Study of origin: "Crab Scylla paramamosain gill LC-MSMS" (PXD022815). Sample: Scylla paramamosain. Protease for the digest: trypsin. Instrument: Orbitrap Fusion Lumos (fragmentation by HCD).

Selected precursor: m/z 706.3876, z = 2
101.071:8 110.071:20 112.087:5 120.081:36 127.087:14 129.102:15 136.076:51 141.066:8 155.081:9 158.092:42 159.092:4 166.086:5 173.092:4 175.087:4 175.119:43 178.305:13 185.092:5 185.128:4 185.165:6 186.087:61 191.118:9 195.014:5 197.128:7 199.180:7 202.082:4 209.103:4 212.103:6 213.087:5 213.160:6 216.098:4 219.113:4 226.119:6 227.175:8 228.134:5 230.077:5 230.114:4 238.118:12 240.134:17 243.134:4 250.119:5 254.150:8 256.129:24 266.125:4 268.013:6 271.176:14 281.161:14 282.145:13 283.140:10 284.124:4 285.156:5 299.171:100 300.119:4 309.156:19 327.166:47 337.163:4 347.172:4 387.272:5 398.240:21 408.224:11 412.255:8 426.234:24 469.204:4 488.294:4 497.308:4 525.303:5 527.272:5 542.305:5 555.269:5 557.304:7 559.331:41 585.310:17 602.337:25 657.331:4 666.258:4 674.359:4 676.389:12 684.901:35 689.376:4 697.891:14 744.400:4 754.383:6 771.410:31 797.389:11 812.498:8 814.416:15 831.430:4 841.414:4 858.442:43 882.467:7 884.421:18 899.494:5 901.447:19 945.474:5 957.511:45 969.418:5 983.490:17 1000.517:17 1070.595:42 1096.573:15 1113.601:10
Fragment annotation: -
Likeliest peptide: none found
Observed mass: 1410.761 Da